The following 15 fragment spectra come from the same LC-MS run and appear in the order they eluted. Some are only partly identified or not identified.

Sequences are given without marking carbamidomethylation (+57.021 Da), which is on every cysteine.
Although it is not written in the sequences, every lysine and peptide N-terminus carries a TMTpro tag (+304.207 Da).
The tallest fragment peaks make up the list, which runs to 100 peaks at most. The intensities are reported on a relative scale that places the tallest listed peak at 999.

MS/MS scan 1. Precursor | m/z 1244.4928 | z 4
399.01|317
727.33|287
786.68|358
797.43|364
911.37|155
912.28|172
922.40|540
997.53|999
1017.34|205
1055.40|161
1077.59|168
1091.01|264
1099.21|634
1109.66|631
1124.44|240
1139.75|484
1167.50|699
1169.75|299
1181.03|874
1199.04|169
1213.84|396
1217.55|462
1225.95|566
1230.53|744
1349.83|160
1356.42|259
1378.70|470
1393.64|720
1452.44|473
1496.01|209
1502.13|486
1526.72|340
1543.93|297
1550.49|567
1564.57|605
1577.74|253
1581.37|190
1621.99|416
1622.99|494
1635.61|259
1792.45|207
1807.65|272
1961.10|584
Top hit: unassigned
Neutral mass: 4973.942 Da

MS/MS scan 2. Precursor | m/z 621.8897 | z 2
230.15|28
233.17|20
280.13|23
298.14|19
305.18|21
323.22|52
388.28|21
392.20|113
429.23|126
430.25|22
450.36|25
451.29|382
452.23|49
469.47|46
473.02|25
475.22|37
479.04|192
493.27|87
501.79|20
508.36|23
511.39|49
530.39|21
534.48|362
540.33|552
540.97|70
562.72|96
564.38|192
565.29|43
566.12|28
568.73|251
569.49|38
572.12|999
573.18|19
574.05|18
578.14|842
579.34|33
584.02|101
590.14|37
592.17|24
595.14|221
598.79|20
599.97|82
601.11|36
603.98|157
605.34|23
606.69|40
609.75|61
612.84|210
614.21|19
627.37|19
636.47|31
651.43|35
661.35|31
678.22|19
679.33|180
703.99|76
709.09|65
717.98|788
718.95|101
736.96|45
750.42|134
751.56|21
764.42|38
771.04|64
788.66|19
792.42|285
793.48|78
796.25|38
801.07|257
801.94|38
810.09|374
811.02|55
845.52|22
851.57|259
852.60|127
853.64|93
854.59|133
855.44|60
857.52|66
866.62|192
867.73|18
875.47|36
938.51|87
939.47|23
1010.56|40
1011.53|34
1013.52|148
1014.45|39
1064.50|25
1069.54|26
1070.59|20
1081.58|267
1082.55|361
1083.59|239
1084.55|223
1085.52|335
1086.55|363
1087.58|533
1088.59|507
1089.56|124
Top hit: unknown
Neutral mass: 1241.765 Da

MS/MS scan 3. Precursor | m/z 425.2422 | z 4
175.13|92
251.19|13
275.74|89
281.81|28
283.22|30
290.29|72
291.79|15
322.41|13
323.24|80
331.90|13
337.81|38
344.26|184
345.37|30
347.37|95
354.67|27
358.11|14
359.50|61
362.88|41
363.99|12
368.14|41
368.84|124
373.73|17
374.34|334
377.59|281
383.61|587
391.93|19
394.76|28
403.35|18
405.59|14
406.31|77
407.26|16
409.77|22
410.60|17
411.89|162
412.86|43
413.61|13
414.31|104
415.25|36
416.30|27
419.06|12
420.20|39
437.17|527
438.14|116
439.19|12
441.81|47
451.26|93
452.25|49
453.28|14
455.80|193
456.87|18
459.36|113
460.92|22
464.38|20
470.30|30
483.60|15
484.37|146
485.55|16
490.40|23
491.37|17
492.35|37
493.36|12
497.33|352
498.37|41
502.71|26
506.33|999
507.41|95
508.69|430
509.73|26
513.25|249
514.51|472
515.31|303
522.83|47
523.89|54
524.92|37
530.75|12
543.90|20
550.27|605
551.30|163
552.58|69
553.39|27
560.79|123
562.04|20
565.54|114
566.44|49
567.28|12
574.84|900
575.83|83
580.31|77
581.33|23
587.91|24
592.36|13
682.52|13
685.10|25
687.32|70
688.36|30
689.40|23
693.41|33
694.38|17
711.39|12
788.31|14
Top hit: unknown
Neutral mass: 1696.940 Da

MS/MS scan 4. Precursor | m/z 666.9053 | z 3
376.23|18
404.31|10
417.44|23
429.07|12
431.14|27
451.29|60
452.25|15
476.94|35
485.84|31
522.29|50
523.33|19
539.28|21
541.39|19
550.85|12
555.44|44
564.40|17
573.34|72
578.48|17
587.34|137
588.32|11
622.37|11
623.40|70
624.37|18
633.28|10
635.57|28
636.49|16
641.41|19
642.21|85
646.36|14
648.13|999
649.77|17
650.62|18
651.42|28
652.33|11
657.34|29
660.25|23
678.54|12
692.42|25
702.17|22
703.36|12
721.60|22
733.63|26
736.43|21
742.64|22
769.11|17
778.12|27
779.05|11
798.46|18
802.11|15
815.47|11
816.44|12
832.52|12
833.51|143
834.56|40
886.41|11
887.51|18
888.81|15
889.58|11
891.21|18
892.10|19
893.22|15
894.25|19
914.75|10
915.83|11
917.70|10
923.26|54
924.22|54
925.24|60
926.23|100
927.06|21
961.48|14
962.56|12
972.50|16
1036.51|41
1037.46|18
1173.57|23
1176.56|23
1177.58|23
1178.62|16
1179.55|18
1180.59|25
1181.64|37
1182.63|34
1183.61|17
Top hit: no peptide assigned
Neutral mass: 1997.694 Da

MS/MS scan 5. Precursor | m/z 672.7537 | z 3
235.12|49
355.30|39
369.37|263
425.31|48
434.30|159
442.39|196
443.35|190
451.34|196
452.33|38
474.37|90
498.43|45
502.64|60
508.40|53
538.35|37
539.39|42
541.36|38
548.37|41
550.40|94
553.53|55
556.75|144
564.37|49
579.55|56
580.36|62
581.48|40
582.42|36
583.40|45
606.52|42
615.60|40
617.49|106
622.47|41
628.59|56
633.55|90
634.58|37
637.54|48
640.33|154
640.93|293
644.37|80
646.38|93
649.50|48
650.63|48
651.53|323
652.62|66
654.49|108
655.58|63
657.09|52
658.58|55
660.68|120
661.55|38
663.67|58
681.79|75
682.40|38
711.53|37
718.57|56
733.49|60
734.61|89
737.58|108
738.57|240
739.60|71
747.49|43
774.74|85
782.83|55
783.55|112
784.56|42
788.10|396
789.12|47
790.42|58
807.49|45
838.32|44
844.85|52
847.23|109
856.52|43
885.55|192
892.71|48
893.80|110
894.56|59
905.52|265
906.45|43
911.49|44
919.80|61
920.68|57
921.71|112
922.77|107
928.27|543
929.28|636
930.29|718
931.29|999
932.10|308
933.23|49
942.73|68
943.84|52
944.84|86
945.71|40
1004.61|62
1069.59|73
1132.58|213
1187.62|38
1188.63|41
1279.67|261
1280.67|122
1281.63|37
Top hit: KPLGTQELVPGLR (95%)
Taxon: Homo sapiens
Neutral mass: 2015.239 Da
Order not shown by the fragments: P2-L3, P10-L12
Identified fragments: 442.39 y4, 541.36 y5, 654.49 y6, 783.55 y7, 911.49 y8, 1069.59 y10, 1279.67 y12, 640.33 y12²⁺, 737.58 b1, 369.37 b1²⁺, 474.37 b3²⁺, 1004.61 b4, 617.49 b6²⁺, 738.57 b8²⁺, 788.10 b9²⁺, 921.71 b12²⁺, 919.80 a3, 784.56 y7 iso1, 1280.67 y12 iso1

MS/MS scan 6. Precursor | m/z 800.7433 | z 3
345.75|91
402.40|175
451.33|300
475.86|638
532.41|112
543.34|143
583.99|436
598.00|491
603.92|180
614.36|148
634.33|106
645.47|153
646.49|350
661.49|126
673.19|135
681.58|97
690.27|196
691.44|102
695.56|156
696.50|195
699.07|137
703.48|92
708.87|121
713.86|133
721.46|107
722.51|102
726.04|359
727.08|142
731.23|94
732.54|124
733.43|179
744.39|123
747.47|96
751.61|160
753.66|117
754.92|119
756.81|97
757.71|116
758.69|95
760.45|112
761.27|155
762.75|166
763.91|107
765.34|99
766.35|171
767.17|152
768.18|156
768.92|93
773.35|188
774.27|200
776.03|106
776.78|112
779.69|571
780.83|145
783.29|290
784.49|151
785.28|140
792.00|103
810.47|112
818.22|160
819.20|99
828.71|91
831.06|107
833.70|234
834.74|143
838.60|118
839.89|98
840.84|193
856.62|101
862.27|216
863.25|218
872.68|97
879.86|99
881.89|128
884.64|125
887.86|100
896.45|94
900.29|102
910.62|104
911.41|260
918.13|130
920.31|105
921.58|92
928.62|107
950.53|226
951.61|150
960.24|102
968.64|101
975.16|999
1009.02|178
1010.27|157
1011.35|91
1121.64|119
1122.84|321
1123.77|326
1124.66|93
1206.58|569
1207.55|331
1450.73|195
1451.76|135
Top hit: THFLM(ox)PFPVNYVGECIR (90%)
Taxon: Homo sapiens
Neutral mass: 2399.208 Da
Order not shown by the fragments: T1-H2, P6-F7, V9-N10, G13-R17
Identified fragments: 634.33 y5, 733.43 y6, 896.45 y7, 1206.58 y10, 603.92 y10²⁺, 1450.73 y12, 726.04 y12²⁺, 543.34 b2, 690.27 b3, 345.75 b3²⁺, 402.40 b4²⁺, 950.53 b5, 475.86 b5²⁺, 598.00 b7²⁺, 646.49 b8²⁺, 691.44 b3 iso1, 951.61 b5 iso1, 1207.55 y10 iso1, 1451.76 y12 iso1

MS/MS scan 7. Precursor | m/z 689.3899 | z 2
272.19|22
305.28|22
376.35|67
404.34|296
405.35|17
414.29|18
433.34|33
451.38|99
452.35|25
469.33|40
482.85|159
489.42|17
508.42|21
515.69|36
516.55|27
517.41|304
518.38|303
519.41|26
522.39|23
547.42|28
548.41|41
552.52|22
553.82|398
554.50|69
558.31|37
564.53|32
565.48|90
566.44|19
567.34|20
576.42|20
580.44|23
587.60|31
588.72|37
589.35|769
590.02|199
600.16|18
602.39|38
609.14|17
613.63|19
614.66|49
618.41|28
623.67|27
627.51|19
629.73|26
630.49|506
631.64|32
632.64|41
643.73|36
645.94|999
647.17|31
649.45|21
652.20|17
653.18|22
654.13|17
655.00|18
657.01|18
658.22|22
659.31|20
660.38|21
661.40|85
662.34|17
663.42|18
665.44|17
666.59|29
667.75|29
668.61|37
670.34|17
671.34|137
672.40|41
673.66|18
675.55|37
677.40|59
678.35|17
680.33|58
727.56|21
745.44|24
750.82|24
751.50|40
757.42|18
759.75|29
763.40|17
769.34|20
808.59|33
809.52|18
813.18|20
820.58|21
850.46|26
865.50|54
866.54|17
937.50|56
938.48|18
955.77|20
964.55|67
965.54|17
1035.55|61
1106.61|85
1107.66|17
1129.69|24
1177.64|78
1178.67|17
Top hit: unknown
Neutral mass: 1376.765 Da

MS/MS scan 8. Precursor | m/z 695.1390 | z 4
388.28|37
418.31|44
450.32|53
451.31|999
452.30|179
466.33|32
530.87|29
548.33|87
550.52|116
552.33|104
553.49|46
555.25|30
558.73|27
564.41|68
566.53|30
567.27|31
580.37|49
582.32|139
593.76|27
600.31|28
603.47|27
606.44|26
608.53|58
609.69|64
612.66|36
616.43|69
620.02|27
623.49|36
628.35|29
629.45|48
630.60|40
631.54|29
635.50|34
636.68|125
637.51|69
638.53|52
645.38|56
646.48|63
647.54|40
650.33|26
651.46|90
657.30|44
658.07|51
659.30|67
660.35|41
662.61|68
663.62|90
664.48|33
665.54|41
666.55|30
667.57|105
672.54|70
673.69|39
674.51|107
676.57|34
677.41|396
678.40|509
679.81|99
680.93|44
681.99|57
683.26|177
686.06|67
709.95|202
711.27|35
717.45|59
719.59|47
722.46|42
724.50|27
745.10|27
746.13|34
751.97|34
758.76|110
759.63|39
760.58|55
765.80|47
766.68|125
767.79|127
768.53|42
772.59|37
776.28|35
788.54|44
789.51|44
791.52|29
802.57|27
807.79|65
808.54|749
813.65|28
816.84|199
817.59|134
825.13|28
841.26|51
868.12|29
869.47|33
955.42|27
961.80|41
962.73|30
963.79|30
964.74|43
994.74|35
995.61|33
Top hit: no confident match
Neutral mass: 2776.527 Da

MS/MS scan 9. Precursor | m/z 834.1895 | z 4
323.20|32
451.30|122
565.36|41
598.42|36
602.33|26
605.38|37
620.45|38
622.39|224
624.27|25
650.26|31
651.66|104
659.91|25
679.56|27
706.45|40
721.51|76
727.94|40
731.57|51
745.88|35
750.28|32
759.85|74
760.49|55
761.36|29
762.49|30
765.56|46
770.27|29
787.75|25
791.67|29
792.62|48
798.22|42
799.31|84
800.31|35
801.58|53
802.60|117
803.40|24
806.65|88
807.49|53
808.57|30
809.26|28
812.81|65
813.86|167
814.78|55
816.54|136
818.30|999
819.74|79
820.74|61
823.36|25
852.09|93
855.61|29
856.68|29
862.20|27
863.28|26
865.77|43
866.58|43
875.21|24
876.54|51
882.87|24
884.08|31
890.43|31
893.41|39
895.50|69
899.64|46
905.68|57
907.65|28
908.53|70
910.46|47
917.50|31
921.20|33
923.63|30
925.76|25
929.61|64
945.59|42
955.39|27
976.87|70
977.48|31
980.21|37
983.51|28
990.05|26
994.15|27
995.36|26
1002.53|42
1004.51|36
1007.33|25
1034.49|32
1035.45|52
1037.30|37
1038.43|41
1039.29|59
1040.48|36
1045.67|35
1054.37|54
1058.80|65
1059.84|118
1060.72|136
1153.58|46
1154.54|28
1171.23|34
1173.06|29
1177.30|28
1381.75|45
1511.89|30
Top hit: no confident match
Neutral mass: 3332.729 Da

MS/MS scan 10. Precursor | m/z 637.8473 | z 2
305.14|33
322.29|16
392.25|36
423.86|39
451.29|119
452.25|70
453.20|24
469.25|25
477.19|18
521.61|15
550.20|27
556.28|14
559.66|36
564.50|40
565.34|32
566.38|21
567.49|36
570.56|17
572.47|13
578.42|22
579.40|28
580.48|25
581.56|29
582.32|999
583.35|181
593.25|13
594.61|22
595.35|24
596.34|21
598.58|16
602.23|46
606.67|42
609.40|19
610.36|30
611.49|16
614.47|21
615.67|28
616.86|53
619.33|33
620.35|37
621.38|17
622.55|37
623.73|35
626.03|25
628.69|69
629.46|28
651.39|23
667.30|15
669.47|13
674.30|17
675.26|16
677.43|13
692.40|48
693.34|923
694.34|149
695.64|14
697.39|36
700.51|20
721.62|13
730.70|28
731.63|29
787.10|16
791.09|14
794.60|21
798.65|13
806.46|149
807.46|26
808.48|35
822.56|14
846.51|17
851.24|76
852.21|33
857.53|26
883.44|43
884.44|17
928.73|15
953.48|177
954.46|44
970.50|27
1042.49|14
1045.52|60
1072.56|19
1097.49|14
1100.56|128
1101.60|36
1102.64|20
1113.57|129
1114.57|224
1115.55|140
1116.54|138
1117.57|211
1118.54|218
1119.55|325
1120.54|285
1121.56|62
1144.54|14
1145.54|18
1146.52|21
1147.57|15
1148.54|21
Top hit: SWDIFFR (90%)
Taxon: Homo sapiens
Neutral mass: 1273.680 Da
Order not shown by the fragments: none
Identified fragments: 469.25 y3, 582.32 y4, 697.39 y5, 883.44 y6, 392.25 b1, 578.42 b2, 693.34 b3, 806.46 b4, 953.48 b5, 1100.56 b6, 305.14 y2-NH3, 451.29 y3-H2O, 583.35 y4 iso1, 694.34 b3 iso1, 807.46 b4 iso1, 884.44 y6 iso1, 954.46 b5 iso1, 1101.60 b6 iso1

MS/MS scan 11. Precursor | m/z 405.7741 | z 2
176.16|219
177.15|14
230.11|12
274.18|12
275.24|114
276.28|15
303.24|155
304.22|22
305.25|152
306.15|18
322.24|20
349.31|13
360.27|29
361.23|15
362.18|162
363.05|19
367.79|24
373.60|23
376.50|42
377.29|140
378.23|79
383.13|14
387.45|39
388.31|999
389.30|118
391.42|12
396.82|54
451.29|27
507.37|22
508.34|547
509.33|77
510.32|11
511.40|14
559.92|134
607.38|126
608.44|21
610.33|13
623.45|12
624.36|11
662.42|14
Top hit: no reliable match
Neutral mass: 809.534 Da

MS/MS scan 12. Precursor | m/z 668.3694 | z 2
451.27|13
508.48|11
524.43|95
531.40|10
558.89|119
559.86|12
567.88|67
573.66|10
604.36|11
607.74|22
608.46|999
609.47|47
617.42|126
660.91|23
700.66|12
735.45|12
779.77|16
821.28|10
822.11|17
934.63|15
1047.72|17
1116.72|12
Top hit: no peptide assigned
Neutral mass: 1334.724 Da

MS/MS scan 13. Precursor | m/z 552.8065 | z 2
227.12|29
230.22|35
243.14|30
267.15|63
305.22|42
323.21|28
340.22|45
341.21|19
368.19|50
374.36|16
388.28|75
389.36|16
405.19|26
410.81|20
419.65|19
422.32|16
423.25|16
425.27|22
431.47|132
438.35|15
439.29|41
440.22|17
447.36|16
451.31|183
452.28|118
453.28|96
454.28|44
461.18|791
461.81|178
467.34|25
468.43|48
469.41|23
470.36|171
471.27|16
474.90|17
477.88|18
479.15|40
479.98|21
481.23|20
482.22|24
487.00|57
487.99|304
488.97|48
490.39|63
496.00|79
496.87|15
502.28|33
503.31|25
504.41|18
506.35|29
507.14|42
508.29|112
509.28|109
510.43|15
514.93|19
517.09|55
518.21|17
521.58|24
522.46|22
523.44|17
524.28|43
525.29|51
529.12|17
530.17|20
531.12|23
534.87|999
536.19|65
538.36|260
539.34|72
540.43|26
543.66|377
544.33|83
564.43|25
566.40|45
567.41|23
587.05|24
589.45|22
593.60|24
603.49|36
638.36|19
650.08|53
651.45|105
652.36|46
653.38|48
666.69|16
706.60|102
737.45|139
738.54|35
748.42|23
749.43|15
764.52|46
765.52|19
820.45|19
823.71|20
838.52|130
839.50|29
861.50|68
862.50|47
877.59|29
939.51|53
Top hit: unknown
Neutral mass: 1103.598 Da

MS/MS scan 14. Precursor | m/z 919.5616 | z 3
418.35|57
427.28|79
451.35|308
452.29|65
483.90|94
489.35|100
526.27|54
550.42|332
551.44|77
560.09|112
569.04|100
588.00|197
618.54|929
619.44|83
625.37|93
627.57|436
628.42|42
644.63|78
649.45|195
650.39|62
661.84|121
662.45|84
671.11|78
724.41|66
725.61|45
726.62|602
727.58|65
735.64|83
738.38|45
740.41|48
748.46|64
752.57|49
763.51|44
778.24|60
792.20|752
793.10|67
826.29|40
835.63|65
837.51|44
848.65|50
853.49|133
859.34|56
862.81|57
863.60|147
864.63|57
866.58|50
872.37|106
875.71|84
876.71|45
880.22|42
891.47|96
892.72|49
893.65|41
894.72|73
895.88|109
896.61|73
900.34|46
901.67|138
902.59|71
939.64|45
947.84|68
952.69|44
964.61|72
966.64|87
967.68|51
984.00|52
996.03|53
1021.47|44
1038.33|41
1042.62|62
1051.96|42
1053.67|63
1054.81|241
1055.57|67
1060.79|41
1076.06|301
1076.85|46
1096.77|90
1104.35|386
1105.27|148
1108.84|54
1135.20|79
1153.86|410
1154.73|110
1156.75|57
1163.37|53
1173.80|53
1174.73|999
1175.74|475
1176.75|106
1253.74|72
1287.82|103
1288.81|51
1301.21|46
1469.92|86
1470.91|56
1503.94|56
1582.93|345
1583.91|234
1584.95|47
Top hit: none found
Neutral mass: 2755.663 Da

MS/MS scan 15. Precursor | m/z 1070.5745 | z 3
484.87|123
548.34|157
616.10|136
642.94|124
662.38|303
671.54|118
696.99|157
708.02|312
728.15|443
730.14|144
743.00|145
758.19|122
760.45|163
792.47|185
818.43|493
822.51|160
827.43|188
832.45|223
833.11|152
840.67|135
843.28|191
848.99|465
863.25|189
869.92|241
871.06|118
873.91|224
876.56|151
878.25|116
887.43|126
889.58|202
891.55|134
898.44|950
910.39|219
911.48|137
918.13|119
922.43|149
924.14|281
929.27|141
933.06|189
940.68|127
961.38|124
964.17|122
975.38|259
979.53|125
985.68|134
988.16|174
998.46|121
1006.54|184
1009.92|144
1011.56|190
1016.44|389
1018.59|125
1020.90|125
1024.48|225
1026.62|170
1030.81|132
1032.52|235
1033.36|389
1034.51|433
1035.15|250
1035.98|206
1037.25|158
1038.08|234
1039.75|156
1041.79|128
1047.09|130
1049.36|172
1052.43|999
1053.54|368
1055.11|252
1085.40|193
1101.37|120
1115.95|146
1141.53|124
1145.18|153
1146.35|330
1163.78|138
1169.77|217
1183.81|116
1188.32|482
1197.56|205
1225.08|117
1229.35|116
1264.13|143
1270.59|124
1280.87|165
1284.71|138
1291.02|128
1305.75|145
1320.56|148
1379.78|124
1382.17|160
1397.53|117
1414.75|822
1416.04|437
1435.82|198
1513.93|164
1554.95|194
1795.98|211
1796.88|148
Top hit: none found
Neutral mass: 3208.702 Da

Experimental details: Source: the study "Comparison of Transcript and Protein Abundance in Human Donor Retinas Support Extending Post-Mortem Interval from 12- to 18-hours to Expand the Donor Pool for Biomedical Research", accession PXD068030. In terms of species, the sample is from Homo sapiens. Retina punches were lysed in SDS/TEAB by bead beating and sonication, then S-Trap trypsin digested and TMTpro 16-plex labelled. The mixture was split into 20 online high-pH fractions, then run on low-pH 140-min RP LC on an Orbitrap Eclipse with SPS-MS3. Sample details: material: retina (macular punch inferior to fovea); mixed in multiplex: post-mortem interval 12 h and 18 h, 7 donors; fraction: high pH fraction 32% acetonitrile. The protease used was trypsin. The peptide ions were fragmented by CID; the mass spectrometer was Orbitrap Eclipse. MS2 resolution: low (0.5 m/z tolerance).